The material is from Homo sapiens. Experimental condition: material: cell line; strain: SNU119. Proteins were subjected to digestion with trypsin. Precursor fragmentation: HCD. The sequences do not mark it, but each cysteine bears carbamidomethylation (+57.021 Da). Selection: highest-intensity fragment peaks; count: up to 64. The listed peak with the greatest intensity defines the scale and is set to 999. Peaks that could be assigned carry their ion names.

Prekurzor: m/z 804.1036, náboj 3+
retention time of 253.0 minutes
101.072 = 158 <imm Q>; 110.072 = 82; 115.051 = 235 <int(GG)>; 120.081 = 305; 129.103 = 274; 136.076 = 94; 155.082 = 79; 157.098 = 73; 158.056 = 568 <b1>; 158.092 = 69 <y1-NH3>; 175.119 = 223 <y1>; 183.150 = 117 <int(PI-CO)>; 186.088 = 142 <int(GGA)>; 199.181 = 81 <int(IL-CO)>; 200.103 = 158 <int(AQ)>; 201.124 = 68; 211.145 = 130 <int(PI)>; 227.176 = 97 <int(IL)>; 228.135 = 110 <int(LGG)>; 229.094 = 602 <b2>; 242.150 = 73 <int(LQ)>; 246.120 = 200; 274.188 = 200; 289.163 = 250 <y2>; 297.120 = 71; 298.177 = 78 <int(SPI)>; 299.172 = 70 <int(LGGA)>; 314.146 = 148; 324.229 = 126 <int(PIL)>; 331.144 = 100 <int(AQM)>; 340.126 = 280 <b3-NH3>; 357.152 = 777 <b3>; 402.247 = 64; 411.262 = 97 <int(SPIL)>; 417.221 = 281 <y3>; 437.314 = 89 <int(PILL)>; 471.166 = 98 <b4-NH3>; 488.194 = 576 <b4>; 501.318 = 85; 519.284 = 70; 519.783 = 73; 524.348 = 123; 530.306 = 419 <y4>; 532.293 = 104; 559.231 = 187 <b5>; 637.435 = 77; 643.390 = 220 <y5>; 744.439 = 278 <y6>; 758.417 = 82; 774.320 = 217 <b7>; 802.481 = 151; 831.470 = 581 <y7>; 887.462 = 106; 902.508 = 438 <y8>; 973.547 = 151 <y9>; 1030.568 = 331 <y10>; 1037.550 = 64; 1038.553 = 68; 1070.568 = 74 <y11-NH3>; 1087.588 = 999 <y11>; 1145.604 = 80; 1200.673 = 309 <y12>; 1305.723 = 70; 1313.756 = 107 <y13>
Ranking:
  [Carbamyl]-NAQMAQSPILLLGGAASTLLQNR (prob. 0.99)
Elemental formula: C102H176N32O33S
Calculated monoisotopic mass: 2409.2798 Da
Explained intensity: 78%
Protein: 2-hydroxyacyl-CoA lyase 2 (ILVBL, A1L0T0)
Protein's organism: Homo sapiens